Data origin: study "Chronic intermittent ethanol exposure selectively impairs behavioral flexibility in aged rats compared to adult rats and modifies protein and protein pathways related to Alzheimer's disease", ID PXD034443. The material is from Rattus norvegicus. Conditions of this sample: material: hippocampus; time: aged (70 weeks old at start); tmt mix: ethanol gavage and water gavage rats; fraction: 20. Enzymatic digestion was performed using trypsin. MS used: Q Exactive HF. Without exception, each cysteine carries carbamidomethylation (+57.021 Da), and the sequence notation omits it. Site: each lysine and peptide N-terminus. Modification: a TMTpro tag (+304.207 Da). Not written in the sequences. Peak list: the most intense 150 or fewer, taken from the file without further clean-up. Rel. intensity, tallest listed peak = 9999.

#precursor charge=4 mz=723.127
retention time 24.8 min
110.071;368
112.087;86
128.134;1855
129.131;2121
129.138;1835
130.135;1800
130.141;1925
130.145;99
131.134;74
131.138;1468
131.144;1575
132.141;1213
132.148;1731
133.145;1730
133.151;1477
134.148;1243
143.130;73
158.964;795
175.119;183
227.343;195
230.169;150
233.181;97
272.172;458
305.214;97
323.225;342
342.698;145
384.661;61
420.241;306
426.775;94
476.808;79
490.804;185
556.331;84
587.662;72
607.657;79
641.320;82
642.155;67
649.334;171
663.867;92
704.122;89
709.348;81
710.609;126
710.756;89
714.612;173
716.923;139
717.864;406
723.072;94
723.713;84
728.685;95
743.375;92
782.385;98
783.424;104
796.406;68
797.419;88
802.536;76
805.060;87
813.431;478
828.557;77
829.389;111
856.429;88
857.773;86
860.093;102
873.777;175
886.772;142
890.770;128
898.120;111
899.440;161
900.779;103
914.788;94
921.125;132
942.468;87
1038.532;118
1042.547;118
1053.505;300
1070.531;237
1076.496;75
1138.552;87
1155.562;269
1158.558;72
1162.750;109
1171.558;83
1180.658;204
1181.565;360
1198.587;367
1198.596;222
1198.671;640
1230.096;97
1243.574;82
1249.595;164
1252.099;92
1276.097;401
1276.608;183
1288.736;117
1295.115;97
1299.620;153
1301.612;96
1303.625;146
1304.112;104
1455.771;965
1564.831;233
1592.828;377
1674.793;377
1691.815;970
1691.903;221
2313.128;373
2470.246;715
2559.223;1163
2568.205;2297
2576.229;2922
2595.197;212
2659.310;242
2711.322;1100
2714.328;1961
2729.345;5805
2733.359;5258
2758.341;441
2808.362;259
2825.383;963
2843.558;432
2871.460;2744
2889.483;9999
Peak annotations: 175.119 -> y1, 272.172 -> y2, 556.331 -> y4, 342.698 -> y5++, 813.431 -> y6, 942.468 -> y7, 1070.531 -> y8, 1198.596 -> y9, 649.334 -> y10++, 717.864 -> y11++, 782.385 -> y12++, 1691.815 -> y13, 2470.246 -> y16, 420.241 -> b1, 426.775 -> b2++, 490.804 -> b3++, 1198.671 -> b4, 663.867 -> b5++, 1455.771 -> b6, 1592.828 -> b7, 1691.903 -> b8, 796.406 -> y6-NH3, 1053.505 -> y8-NH3, 1181.565 -> y9-NH3, 709.348 -> y11-NH3++, 1674.793 -> y13-NH3, 1180.658 -> b4-H2O, 1564.831 -> a7, 2889.483 -> parent, 110.071 -> imm. H, 112.087 -> imm. R-NH3, 305.214 -> tag ion, 128.134 -> reporter ion, 129.131 -> reporter ion, 129.138 -> reporter ion, 130.135 -> reporter ion, 130.141 -> reporter ion, 130.145 -> reporter ion, 131.134 -> reporter ion, 131.138 -> reporter ion, 131.144 -> reporter ion, 132.141 -> reporter ion, 132.148 -> reporter ion, 133.145 -> reporter ion, 133.151 -> reporter ion, 134.148 -> reporter ion
Best match: DKQW[+31.9898]QEHVQQEEQQRPR
Estimated confidence: high, 90%
Close rivals: -
PTMs: dioxidation on W4
Chemical formula: C110[13C]14H195N35[15N]4O40
Calculated mass: 2888.4775 Da
Share of listed intensity explained: 54%
Cleavages seen: 15 of 16
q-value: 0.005
Protein match: Intersectin-1 (Itsn1, Q9WVE9)
Residues: 656-672
Observed mass: 2888.479 Da
Order not fixed by the main ion series: Q14-R15